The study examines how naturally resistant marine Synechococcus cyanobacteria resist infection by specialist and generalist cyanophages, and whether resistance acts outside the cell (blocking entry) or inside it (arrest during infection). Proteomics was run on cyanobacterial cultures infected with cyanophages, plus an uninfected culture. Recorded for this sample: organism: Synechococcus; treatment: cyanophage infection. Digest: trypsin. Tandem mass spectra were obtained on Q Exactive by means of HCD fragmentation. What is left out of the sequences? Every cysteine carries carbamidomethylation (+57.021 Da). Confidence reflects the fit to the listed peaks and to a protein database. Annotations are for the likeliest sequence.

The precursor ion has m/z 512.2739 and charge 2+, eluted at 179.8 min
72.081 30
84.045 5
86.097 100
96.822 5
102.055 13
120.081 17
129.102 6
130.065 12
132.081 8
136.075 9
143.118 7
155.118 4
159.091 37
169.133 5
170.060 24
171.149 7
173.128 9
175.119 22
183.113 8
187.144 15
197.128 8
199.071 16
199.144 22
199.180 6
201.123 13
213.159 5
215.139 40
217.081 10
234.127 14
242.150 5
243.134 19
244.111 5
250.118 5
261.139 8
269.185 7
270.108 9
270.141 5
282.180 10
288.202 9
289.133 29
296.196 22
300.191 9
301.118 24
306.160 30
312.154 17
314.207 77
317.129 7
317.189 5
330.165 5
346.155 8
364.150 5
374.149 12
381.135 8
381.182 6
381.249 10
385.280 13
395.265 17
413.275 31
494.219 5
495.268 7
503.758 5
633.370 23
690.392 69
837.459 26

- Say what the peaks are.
  175.119 = y1 +R, 633.370 = y5, 317.189 = y5++, 690.392 = y6 +G, 837.459 = y7 +F, 306.160 = a2, 503.758 = prec-NH3++, 86.097 = immonium L/I, 120.081 = immonium F, 159.091 = immonium W

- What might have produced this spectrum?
  - WFGPFLTR - almost certain, 98%

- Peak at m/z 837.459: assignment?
  Peak at m/z 837.459, assigned y7: the last 7 residues (FGPFLTR), charge 1+.

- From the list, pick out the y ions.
  y1, y5, y6 and y7.

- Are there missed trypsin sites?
  None.

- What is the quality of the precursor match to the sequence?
  Computed m/z 512.2742, giving -0.5 ppm error.